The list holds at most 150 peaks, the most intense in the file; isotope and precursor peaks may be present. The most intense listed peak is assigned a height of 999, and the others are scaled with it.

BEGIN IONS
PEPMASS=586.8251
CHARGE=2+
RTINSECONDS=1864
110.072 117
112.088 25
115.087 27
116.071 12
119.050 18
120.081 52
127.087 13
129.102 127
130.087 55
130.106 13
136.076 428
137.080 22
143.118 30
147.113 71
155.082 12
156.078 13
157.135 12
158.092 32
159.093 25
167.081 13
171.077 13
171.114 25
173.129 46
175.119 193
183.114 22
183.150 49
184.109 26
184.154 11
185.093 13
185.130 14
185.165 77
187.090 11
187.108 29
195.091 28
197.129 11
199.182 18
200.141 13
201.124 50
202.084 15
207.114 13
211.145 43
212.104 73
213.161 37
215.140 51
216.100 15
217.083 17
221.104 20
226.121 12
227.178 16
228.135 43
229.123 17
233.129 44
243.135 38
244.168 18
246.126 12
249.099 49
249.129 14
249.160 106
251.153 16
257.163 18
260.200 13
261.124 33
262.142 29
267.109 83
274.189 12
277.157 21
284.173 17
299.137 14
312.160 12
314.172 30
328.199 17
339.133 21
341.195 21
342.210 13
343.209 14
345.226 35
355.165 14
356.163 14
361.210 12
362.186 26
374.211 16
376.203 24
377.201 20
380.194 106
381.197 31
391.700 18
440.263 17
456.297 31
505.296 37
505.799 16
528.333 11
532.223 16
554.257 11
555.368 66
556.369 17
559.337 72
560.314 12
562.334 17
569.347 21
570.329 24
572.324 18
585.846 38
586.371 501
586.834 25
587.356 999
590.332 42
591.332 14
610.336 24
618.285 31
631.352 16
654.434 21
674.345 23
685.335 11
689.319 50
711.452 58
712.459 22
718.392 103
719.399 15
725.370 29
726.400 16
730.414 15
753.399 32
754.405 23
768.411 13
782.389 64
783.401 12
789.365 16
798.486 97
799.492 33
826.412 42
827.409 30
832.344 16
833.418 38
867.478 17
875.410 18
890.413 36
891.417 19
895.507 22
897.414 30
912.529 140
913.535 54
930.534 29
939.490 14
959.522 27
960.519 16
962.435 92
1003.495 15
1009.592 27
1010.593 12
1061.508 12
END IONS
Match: YPNSGVVLRPA
Probability: 99%
Modified residues: none; Chemical formula: C53H85N15O15; Theoretical neutral mass: 1171.6350 Da; Mass error: +0.6 ppm; Bonds covered: 9 of 10; Measured neutral mass: 1171.636 Da; Residues whose order the peaks leave open: P10-A11
Peak assignments: 112.088 (imm(R-NH3)), 136.076 (imm(Y)), 137.080 (imm(Y) isotope), 187.108 (y_2+), 233.129 (a_2+), 261.124 (b_2+), 299.137 (int(PNS)), 343.209 (y_3+), 456.297 (y_4+), 505.296 (y_10++), 505.799 (y_10++ isotope), 555.368 (y_5+), 556.369 (y_5+ isotope), 618.285 (b_6+), 654.434 (y_6+), 711.452 (y_7+), 712.459 (y_7+ isotope), 798.486 (y_8+), 799.492 (y_8+ isotope), 895.507 (y_9-NH3+), 912.529 (y_9+), 913.535 (y_9+ isotope), 1009.592 (y_10+), 1010.593 (y_10+ isotope)

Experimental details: Digest: trypsin. Fragment ions were generated by HCD.